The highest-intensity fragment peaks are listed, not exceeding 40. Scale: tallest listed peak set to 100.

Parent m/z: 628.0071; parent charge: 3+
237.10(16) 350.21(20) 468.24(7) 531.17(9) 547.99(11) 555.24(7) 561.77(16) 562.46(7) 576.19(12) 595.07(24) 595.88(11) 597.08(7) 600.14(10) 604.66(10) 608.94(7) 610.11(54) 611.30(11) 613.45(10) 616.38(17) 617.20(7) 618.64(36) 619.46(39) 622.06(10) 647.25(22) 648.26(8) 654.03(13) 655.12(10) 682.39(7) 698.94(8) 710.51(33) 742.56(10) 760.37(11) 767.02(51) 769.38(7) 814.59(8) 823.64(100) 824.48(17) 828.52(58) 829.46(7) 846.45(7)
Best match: VHLIGHSLGAHLAGEAGSR, 90%
Mods: none
Elemental formula: C81H132N28O24
Error: +1.3 ppm
Cleavages seen: 8 of 18
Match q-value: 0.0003
Matched peaks:
237.10  b2
350.21  b3
561.77  b11(2+)
576.19  y6
595.07  y18(3+)
613.45  y13(2+)
618.64  b12(2+)
622.06  precursor-H2O(3+)
647.25  y7
648.26  y7 iso1
654.03  b13(2+)
710.51  y15(2+)
760.37  y8
767.02  y16(2+)
814.59  y17-H2O(2+)
823.64  y17(2+)

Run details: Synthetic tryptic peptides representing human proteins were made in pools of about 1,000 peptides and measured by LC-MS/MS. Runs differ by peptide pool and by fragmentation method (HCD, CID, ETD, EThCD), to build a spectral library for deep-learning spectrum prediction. Experimental condition: run type: standard; material: synthetic tryptic peptide pool. Measured on Orbitrap Fusion ETD (CID). Fragment tolerance: 0.5 m/z. These are synthetic peptides, not a digest.